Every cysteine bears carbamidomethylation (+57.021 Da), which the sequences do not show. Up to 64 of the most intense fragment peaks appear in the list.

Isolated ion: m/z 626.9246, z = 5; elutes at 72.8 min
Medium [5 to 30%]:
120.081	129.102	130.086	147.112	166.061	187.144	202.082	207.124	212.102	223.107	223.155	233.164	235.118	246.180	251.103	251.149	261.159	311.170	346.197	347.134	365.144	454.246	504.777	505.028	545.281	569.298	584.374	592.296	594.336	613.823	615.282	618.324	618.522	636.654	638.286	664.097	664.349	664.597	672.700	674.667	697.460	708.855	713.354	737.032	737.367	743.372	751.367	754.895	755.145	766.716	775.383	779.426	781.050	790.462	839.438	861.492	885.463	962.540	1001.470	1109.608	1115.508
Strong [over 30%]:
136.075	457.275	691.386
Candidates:
#1 [Carbamyl]-ASYIHLQGSDLRPQFHQFTAVPHPNVK	99%
Formula: C142H212N42O39
Backbone bonds with an ion: 13 of 26
Species: Homo sapiens
Peak labels: immonium F = 120.081; y_1-H2O = 129.102; y_1-NH3 = 130.086; immonium Y = 136.075; y_1 = 147.112; b_2 = 202.082; int. PH-CO = 207.124; int. PN = 212.102; int. SY-CO = 223.107; int. IH-CO = 223.155; int. PH = 235.118; y_2 = 246.180; int. SY = 251.103; int. IH = 251.149; int. PNV = 311.170; y_6^2 = 346.197; b_3-H2O = 347.134; b_3 = 365.144; y_4 = 457.275; int. PHPNV = 545.281; y_5 = 594.336; b_5 = 615.282; y_17^3 = 672.700; b_17^3 = 674.667; y_6 = 691.386; b_20^3 = 781.050; y_7 = 790.462; y_22^3 = 839.438; y_8 = 861.492; y_9 = 962.540; y_10 = 1109.608; b_10 = 1115.508

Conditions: The sample was obtained from Homo sapiens. Recorded for this sample: run type: fraction series; strain: HEK293; material: cells; dose: 1 mg peptide; fraction: 06. Protein cleavage by trypsin. Precursors were fragmented using HCD.